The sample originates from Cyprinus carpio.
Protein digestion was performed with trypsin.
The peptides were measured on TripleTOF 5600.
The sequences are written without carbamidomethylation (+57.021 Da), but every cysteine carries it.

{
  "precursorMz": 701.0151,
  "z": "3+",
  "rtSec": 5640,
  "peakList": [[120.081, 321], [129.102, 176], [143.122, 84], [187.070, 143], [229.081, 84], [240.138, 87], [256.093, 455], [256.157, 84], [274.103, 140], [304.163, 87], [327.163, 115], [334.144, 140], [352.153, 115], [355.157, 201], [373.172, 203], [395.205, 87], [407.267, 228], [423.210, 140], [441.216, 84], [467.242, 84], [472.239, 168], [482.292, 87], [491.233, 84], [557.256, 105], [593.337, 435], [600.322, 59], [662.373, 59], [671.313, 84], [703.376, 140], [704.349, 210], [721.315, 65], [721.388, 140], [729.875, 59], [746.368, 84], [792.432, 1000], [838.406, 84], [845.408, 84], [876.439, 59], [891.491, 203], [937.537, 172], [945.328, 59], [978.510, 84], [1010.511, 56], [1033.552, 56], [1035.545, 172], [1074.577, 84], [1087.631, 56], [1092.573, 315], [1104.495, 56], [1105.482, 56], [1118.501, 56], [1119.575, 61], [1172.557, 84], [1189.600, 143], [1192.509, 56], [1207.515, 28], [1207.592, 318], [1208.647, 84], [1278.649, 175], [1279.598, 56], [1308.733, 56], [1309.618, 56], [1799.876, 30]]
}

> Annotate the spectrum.
407.27 [y3], 593.34 [y5], 721.39 [y6], 792.43 [y7], 891.49 [y8], 978.51 [y9], 1035.55 [y10], 1092.57 [y11], 1207.59 [y12], 1278.65 [y13], 187.07 [b2], 274.10 [b3], 373.17 [b4], 472.24 [b5], 1309.62 [b14], 129.10 [y1-H2O], 703.38 [y6-H2O], 704.35 [y6-NH3], 1074.58 [y11-H2O], 1189.60 [y12-H2O], 256.09 [b3-H2O], 355.16 [b4-H2O], 876.44 [b9-H2O], 1105.48 [b12-H2O], 1192.51 [b13-H2O], 304.16 [internal-VGF], 120.08 [F immonium]

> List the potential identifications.
DASVVGFFADGGSVAQGEFLK (confident)